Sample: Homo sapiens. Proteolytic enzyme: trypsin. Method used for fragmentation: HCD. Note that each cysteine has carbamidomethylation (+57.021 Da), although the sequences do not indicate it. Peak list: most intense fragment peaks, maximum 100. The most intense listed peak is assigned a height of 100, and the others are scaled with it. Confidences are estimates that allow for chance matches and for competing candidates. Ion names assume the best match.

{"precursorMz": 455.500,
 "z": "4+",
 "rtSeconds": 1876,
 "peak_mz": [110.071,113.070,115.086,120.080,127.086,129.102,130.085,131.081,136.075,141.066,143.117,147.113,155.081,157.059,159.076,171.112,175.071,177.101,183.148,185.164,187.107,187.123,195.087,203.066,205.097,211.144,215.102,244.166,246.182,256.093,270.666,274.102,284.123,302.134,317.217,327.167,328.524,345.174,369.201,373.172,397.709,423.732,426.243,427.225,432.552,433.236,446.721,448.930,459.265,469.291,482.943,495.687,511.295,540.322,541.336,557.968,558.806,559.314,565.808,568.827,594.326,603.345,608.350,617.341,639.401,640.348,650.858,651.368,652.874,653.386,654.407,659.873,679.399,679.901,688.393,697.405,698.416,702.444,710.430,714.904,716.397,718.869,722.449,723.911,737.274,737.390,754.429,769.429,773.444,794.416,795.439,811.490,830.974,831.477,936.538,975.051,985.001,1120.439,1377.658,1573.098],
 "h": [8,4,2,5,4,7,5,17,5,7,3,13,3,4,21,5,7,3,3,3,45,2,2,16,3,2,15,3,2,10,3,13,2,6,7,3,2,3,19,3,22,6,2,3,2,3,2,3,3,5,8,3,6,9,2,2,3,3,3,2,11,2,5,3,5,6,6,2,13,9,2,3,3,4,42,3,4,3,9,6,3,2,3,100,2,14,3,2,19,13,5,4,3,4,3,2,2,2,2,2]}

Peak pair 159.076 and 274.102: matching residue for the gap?
The observed gap, 115.026, agrees with the residue mass of aspartate (D), 115.027.

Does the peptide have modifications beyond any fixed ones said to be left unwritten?
Modifications to report: none.

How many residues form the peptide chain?
Peptide length = 19 residues.

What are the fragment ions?
* 147.11 = y1
* 317.22 = y3
* 511.30 = y5
* 640.35 = y6
* 737.39 = y7
* 369.20 = y7 2+
* 794.42 = y8
* 397.71 = y8 2+
* 603.35 = y12 2+
* 652.87 = y13 2+
* 688.39 = y14 2+
* 459.27 = y14 3+
* 723.91 = y15 2+
* 482.94 = y15 3+
* 773.44 = y16 2+
* 159.08 = b2
* 274.10 = b3
* 373.17 = b4
* 129.10 = y1-H2O
* 130.09 = y1-NH3
* 594.33 = y12-H2O 2+
* 714.90 = y15-H2O 2+
* 141.07 = b2-H2O
* 256.09 = b3-H2O
* 131.08 = a2
* 345.17 = a4
* 127.09 = int(GP-CO)
* 143.12 = int(VA-CO)
* 155.08 = int(GP)
* 171.11 = int(VA)
* 175.07 = int(SD-CO)
* 187.11 = int(DV-CO)
* 195.09 = int(GH)
* 203.07 = int(SD)
* 215.10 = int(DV)
* 284.12 = int(GPE)
* 302.13 = int(SDV)
* 110.07 = H immonium

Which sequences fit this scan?
ASDVAAVRAALGPEGHGIK, very high

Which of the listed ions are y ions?
y1, y3, y5, y6, y7, y8, y12, y13, y14, y15 and y16.